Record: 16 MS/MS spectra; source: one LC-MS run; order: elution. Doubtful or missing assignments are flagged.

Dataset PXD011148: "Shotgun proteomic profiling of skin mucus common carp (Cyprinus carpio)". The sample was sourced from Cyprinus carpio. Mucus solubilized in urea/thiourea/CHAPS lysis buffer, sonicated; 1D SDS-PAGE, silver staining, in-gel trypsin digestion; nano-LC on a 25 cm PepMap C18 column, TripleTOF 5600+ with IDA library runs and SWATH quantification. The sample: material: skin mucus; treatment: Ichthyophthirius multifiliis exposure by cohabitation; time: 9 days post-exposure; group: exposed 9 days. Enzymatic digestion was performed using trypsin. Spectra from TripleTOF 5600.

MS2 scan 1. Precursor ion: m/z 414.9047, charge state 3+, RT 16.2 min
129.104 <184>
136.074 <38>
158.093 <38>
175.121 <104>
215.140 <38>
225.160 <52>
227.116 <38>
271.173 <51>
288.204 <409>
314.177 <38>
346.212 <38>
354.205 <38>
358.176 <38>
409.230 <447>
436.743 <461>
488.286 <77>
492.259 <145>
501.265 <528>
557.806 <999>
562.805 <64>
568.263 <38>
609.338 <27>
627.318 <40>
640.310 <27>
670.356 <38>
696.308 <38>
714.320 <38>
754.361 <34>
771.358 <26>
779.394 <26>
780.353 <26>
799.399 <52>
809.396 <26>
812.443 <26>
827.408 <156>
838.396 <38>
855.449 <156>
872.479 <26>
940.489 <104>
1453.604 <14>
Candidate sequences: {"KIEPMRAELR": 0.99}
Monoisotopic mass: 1241.6914 Da
Share of listed intensity explained: 74%
Bonds covered: 6 of 9
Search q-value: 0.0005
Interpreted peaks:
557.81	y9²⁺
501.27	y8²⁺
436.74	y7²⁺
409.23	p-NH3³⁺
288.20	y2
855.45	y7-NH3
492.26	y8-H2O²⁺
175.12	y1
488.29	y4
225.16	b2-NH3
271.17	y2-NH3
158.09	y1-NH3
354.21	b3-NH3
872.48	y7

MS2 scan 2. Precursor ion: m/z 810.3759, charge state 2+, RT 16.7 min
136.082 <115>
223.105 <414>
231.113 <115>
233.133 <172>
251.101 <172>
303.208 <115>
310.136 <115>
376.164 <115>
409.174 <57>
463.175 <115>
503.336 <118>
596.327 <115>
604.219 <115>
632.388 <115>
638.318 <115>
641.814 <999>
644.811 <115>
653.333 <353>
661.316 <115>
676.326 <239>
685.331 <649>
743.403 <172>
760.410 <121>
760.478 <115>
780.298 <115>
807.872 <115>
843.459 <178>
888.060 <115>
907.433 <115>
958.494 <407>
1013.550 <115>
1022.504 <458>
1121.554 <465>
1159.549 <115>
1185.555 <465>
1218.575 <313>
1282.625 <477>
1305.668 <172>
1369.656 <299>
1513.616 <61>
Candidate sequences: {"SYSPYDM(ox)QESIRK": 0.90}
Monoisotopic mass: 1618.7297 Da
Share of listed intensity explained: 52%
Bonds covered: 6 of 12
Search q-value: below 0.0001
Interpreted peaks:
641.81	y10²⁺
685.33	y11²⁺
1282.63	y10
1185.56	y9
1022.50	y8
653.33	y11-CH4SO²⁺
1369.66	y11
676.33	y11-H2O²⁺
251.10	b2
743.40	y6-NH3
503.34	y4
632.39	y5
780.30	internal PYDM(ox)QE

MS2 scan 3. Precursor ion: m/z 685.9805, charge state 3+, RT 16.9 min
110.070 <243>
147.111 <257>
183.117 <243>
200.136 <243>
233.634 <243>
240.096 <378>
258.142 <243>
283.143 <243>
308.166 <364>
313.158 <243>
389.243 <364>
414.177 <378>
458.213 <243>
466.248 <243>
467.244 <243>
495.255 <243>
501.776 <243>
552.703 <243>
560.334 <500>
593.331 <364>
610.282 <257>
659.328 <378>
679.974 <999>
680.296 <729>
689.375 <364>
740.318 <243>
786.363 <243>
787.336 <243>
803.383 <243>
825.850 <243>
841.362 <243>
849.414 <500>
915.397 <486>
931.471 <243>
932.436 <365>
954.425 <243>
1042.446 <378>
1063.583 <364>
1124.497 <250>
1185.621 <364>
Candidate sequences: {"QVFHEYQQM(ox)C(cam)GKDIEK": 0.90}
Monoisotopic mass: 2054.9190 Da
Share of listed intensity explained: 54%
Bonds covered: 6 of 15
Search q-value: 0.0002
Interpreted peaks:
679.97	p-H2O³⁺
680.30	p-NH3³⁺
849.41	y7
915.40	b7-NH3
414.18	internal FHE
1042.45	b8-H2O
932.44	b7
308.17	y5-NH3²⁺
389.24	y3
689.38	y6
147.11	y1
1124.50	y9
110.07	imm(H)
200.14	a2
258.14	y2-H2O
786.36	b6-H2O
787.34	b6-NH3
825.85	b13-NH3²⁺
841.36	y13²⁺

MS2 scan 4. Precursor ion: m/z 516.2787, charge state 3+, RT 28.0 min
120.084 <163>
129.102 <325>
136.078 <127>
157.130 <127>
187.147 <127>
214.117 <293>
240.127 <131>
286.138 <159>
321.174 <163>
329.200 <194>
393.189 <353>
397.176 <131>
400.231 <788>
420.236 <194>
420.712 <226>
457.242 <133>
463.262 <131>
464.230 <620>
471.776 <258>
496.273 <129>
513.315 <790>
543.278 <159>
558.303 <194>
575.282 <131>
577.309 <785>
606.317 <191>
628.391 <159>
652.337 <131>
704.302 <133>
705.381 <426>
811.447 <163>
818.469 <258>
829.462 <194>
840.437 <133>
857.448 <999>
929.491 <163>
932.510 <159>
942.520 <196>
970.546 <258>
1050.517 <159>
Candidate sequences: {"KREELSNILAAM(ox)R": 0.80, "anything else": 0.20}
Interpreted peaks:
857.45	b7
513.32	y5-CH4SO
400.23	y4-CH4SO
577.31	y5
464.23	y4
393.19	y3
970.55	b8
420.71	b7-NH3²⁺
558.30	y10-H2O²⁺
840.44	b7-NH3

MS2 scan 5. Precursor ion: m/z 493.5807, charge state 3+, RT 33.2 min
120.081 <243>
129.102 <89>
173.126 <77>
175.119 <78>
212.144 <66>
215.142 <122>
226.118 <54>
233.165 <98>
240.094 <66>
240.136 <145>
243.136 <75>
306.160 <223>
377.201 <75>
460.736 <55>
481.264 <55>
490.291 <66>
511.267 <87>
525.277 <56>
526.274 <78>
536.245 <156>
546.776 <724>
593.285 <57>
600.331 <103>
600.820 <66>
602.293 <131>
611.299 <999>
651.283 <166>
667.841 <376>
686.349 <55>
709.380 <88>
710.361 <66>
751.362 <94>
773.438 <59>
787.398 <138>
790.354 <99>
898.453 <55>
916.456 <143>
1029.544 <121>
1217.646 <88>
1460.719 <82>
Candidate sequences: {"GSLEATLRDTEMR": 0.99}
Monoisotopic mass: 1477.7195 Da
Share of listed intensity explained: 58%
Bonds covered: 9 of 12
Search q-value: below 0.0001
Interpreted peaks:
611.30	y10²⁺
546.78	y9²⁺
667.84	y11²⁺
306.16	y2
651.28	y5
536.25	y4
240.14	b3-H2O
602.29	y10-H2O²⁺
790.35	y6-NH3
511.27	y8²⁺
175.12	y1
243.14	internal LE
460.74	y7²⁺

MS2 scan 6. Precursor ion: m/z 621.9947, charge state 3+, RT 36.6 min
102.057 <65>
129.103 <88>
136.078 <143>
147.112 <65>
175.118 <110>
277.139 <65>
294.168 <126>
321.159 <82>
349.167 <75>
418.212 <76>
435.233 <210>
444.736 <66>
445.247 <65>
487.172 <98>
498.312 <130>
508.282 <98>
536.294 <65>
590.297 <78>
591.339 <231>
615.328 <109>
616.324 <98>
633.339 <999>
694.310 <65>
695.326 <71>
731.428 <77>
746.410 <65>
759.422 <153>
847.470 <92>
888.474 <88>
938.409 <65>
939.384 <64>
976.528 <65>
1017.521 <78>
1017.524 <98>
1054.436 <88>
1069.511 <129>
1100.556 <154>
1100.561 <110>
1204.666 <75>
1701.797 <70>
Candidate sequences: {"HRPSLPAEETLPTPYR": 0.99}
Monoisotopic mass: 1862.9639 Da
Share of listed intensity explained: 65%
Bonds covered: 9 of 15
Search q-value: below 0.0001
Interpreted peaks:
633.34	y5
591.34	b5
435.23	y3
1100.56	b10-H2O
759.42	b7
136.08	imm(Y)
294.17	b2
175.12	y1
615.33	y5-H2O
616.32	b11²⁺
847.47	y7
888.47	b8
321.16	y2-NH3
1017.52	b9
731.43	a7
418.21	y3-NH3
444.74	b8²⁺
277.14	b2-NH3
746.41	y6
976.53	y8

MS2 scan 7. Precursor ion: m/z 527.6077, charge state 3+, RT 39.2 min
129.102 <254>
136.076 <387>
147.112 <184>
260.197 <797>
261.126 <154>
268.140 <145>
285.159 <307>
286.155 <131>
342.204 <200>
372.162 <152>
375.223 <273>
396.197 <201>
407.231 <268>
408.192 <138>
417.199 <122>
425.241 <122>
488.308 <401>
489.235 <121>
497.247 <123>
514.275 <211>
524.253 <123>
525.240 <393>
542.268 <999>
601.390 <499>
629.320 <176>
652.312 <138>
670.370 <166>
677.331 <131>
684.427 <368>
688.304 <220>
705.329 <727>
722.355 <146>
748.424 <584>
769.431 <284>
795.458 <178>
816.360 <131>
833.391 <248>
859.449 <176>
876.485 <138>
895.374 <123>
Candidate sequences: {"QRQEYQM(ox)LLDIK": 0.99}
Monoisotopic mass: 1579.8028 Da
Share of listed intensity explained: 80%
Bonds covered: 8 of 11
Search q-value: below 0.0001
Interpreted peaks:
542.27	b4
260.20	y2
705.33	b5
748.42	y6
601.39	y5
488.31	y4
525.24	b4-NH3
136.08	imm(Y)
684.43	y6-CH4SO
375.22	y3
129.10	y1-H2O
833.39	b6
688.30	b5-NH3
514.28	a4
396.20	b3-NH3
342.20	internal LLD
147.11	y1
859.45	y7-NH3
261.13	internal M(ox)L
268.14	b2-NH3
652.31	b10-H2O²⁺
876.49	y7
408.19	b6-H2O²⁺
677.33	a5
816.36	b6-NH3
524.25	b4-H2O
417.20	b6²⁺
489.24	internal M(ox)LLD

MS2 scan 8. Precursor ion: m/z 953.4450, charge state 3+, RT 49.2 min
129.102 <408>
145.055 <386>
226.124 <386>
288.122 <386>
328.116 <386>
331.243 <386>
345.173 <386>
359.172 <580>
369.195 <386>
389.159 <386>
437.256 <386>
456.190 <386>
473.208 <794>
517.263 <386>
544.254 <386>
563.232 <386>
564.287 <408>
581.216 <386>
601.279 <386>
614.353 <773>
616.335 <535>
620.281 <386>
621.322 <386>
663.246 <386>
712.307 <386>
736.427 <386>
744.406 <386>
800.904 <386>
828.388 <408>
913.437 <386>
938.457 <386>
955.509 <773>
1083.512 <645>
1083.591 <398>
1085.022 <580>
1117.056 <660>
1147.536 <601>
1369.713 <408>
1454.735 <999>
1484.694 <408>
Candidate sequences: {"AGAGSFAEAM(ox)ANFVNEKQQM(ox)QVLNDR": 0.60, "anything else": 0.40}
Interpreted peaks:
1454.74	y12-CH4SO
473.21	b6-H2O
1147.54	y9
616.34	y5
517.26	y4
544.25	b7-H2O
744.41	y6
800.90	y13-NH3²⁺

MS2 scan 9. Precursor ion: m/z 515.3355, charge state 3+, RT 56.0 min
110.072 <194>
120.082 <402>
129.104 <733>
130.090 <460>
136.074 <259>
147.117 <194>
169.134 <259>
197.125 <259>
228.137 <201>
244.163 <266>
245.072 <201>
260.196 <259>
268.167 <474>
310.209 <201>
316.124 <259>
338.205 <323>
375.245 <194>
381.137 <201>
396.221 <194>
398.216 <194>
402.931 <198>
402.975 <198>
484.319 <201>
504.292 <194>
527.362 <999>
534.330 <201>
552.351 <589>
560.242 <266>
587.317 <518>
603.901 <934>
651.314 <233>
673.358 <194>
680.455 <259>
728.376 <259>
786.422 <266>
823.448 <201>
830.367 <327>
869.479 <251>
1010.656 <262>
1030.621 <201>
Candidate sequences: {"(pyro)-QILPVKNLKPAVIK": 0.90}
Monoisotopic mass: 1542.9861 Da
Share of listed intensity explained: 42%
Bonds covered: 4 of 13
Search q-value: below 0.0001
Interpreted peaks:
527.36	y5
603.90	y11²⁺
129.10	y1-H2O
552.35	internal PVKNL
268.17	internal PAV
338.21	b3
1010.66	y9
197.13	a2
260.20	y2
310.21	a3
534.33	b5

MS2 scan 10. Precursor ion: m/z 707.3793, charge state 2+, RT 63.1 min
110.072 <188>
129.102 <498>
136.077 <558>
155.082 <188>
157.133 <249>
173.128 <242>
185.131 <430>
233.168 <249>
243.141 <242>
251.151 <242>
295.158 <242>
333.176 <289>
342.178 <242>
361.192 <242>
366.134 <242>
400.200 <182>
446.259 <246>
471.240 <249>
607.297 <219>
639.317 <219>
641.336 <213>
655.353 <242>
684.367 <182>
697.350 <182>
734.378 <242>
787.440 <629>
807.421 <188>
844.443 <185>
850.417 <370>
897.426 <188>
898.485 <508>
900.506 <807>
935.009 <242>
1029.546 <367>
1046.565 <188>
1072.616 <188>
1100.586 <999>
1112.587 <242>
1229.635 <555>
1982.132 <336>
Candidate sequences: {"ALEAELNNLIADK": 0.99}
Monoisotopic mass: 1412.7511 Da
Share of listed intensity explained: 42%
Bonds covered: 7 of 12
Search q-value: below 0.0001
Interpreted peaks:
1100.59	y10
900.51	y8
787.44	y7
1229.64	y11
129.10	y1-H2O
185.13	b2
1029.55	y9
333.18	y3
157.13	a2
446.26	y4
342.18	internal LNN

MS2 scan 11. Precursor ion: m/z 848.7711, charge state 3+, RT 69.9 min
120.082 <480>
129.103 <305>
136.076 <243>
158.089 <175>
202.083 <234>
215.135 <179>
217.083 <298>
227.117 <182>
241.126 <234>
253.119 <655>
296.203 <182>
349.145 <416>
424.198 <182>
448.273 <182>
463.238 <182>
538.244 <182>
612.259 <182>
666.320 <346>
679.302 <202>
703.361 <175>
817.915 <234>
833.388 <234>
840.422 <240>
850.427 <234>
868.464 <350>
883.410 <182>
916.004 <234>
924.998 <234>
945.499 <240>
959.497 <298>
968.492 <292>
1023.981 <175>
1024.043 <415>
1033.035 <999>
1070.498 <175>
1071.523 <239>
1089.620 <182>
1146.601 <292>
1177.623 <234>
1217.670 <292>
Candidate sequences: {"GAKEENVKIHATLDQTLSELNSF": 0.90}
Monoisotopic mass: 2543.2867 Da
Share of listed intensity explained: 57%
Bonds covered: 7 of 22
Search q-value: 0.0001
Interpreted peaks:
1033.04	b19²⁺
253.12	y2
120.08	imm(F)
349.15	y3-H2O
1024.04	b19-H2O²⁺
868.46	b16²⁺
217.08	internal SE
959.50	b18-H2O²⁺
1146.60	b21²⁺
968.49	b18²⁺
1071.52	y19-NH3²⁺
202.08	internal NS
817.92	b15²⁺
916.00	b17-H2O²⁺
925.00	b17²⁺
1177.62	b11
679.30	y6-NH3
612.26	b6-NH3

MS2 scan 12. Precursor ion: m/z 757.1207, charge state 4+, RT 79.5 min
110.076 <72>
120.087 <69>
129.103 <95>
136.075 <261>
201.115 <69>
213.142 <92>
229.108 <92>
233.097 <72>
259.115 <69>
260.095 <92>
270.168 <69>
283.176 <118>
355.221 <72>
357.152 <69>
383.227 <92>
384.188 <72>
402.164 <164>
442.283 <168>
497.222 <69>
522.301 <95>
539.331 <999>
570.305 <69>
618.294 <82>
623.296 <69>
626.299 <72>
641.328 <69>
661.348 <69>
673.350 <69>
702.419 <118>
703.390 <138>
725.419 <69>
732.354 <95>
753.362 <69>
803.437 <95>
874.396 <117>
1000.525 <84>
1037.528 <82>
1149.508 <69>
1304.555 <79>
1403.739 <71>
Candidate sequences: {"SGDAAIVEMIPGKPM(ox)C(cam)VESFSTYPPLGR": 0.55, "anything else": 0.45}
Interpreted peaks:
539.33	y5
136.08	imm(Y)
442.28	y4
402.16	b5
283.18	internal PGK
874.40	b9
522.30	y5-NH3
803.44	y7
1037.53	y9
618.29	y11-H2O²⁺
270.17	y5²⁺

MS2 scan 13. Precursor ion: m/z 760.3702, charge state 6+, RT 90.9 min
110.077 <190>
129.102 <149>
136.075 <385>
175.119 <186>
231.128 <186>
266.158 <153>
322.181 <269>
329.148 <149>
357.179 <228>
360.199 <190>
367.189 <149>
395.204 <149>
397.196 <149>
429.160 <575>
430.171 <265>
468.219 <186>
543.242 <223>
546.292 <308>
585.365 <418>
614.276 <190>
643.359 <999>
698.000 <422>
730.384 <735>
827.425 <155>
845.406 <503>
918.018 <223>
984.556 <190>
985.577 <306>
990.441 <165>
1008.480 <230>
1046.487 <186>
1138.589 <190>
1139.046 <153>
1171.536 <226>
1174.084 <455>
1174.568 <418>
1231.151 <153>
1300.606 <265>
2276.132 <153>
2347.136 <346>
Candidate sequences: {"KHEAFESDLAAHQDRVEQIAAIAQELNELEYYDSPSVNAR": 0.90}
Monoisotopic mass: 4556.1844 Da
Share of listed intensity explained: 59%
Bonds covered: 14 of 39
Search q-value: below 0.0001
Interpreted peaks:
643.36	y6
730.38	y7
845.41	y8
1174.08	b21²⁺
698.00	b18³⁺
136.08	imm(Y)
2347.14	b21
546.29	y5
322.18	y6²⁺
1300.61	y11
1008.48	y9
357.18	y7-NH3²⁺
1171.54	y10
360.20	y3
175.12	y1
1046.49	b18²⁺
266.16	b2
2276.13	b20
329.15	internal AQE
395.20	b3

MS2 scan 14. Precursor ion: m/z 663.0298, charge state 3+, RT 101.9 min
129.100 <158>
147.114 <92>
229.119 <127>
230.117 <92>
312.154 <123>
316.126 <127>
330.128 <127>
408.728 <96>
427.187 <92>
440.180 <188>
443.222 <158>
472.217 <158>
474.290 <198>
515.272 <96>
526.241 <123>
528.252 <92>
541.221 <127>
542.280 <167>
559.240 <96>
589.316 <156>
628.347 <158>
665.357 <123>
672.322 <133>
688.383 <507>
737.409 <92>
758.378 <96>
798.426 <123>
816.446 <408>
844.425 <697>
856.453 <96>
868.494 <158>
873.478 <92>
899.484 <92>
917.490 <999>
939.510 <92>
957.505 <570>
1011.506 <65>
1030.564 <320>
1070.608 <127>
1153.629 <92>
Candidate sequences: {"AKEWITDIITQVDDIVK": 0.99}
Monoisotopic mass: 1986.0674 Da
Share of listed intensity explained: 69%
Bonds covered: 9 of 16
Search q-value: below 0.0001
Interpreted peaks:
917.49	y8
844.43	b7
957.51	b8
688.38	y6
816.45	y7
1030.56	y9
474.29	y4
628.35	b5
589.32	y5
229.12	internal DI
316.13	internal EW
330.13	internal VDD
1070.61	b9
312.15	b3-NH3
798.43	y7-H2O
408.73	y7²⁺
147.11	y1
899.48	y8-H2O
939.51	b8-H2O
1153.63	b10-H2O

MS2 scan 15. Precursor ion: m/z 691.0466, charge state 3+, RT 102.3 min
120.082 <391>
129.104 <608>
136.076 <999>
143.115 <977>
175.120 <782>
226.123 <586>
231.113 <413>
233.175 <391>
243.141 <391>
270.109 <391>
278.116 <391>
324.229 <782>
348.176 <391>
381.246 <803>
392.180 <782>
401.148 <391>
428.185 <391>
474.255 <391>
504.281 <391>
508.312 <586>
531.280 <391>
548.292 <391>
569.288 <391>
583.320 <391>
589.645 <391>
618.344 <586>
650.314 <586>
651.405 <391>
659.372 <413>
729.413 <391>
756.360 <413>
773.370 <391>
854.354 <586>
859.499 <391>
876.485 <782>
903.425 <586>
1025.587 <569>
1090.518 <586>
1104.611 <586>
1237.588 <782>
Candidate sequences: {"GIPLLVQLFTSENQEVQR": 0.90}
Monoisotopic mass: 2070.1110 Da
Share of listed intensity explained: 26%
Bonds covered: 4 of 17
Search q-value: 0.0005
Interpreted peaks:
143.12	a2
381.25	b4
175.12	y1
324.23	internal IPL
1237.59	y10
1090.52	y9
756.36	y6-NH3
120.08	imm(F)

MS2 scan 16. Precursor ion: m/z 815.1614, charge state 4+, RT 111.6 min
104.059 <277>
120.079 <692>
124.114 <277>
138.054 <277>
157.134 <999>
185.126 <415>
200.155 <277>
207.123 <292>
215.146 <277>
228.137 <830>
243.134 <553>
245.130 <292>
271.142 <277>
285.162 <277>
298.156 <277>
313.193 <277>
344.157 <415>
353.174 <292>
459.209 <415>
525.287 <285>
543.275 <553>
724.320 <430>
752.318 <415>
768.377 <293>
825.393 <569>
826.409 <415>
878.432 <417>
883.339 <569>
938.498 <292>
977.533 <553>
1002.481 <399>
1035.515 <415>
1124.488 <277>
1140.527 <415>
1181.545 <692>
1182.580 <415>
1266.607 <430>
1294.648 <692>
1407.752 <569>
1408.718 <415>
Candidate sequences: {"ALMANILPHC(cam)DEIMQLLLENLGNENVHR": 0.90}
Monoisotopic mass: 3256.6155 Da
Share of listed intensity explained: 34%
Bonds covered: 8 of 27
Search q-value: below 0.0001
Interpreted peaks:
157.13	a2
1181.55	y10
1294.65	y11
825.39	y7
1407.75	y12
185.13	b2
1035.52	y9-NH3
1140.53	y19-NH3²⁺
768.38	y6
938.50	y8
525.29	y4
298.16	b3-H2O